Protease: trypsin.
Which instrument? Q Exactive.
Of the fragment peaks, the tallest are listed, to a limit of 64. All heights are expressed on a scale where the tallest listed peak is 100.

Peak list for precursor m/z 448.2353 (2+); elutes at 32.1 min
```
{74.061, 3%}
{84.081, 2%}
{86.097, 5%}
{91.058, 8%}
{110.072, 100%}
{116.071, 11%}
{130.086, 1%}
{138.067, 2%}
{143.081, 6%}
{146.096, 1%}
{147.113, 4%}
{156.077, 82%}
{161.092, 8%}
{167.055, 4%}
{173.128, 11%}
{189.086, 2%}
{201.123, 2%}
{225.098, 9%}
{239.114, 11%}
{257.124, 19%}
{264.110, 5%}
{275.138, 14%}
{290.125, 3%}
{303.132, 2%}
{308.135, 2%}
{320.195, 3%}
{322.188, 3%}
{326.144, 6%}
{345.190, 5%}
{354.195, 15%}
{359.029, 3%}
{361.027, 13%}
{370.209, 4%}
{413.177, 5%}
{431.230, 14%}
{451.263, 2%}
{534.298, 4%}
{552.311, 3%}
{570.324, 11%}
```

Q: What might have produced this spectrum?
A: STHSLLTH, probability 0.99

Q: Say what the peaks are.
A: [(110.072, "immonium H"), (156.077, "y1"), (257.124, "y2"), (354.195, "y6^2+"), (173.128, "internal SL-CO"), (239.114, "y2-H2O"), (570.324, "y5"), (225.098, "internal HS"), (161.092, "a2"), (326.144, "b3"), (86.097, "immonium L/I"), (345.190, "y6-H2O^2+"), (413.177, "b4"), (370.209, "y3"), (552.311, "y5-H2O"), (74.061, "immonium T"), (201.123, "internal SL"), (451.263, "internal HSLL"), (189.086, "b2"), (138.067, "y1-H2O"), (308.135, "b3-H2O")]

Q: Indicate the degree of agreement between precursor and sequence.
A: A theoretical m/z of 448.2352 puts the error at +0.1 ppm.

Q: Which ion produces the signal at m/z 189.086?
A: m/z 189.086: b2, the first 2 residues (ST), charge 1+.

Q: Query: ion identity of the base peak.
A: m/z 110.072 = immonium H; the immonium ion of histidine.